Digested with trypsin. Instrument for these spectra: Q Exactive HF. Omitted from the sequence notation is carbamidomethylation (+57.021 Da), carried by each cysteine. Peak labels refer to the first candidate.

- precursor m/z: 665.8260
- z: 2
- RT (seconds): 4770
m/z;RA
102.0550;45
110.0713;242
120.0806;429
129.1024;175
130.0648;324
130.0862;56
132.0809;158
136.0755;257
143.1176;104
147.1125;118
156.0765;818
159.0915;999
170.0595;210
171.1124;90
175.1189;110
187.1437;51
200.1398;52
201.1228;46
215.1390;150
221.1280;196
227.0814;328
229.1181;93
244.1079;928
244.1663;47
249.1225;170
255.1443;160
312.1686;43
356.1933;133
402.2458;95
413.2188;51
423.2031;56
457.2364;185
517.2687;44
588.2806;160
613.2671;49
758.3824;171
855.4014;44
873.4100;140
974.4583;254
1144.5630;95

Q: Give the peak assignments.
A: 156.0765 is y1 +H, 255.1443 is y2 +V, 356.1933 is y3 +T, 457.2364 is y4 +T, 588.2806 is y5 +M, 758.3824 is y7 +GL, 873.4100 is y8 +D, 974.4583 is y9 +T, 1144.5630 is y11 +GI, 244.1079 is b2 +WG, 855.4014 is y8-18, 143.1176 is internal-GI-28, 171.1124 is internal-GI, 187.1437 is internal-IT-28, 201.1228 is internal-TV, 215.1390 is internal-IT, 110.0713 is imm H, 159.0915 is imm W

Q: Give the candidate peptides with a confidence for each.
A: WGITDGLMTTVH
Est. probability: 99%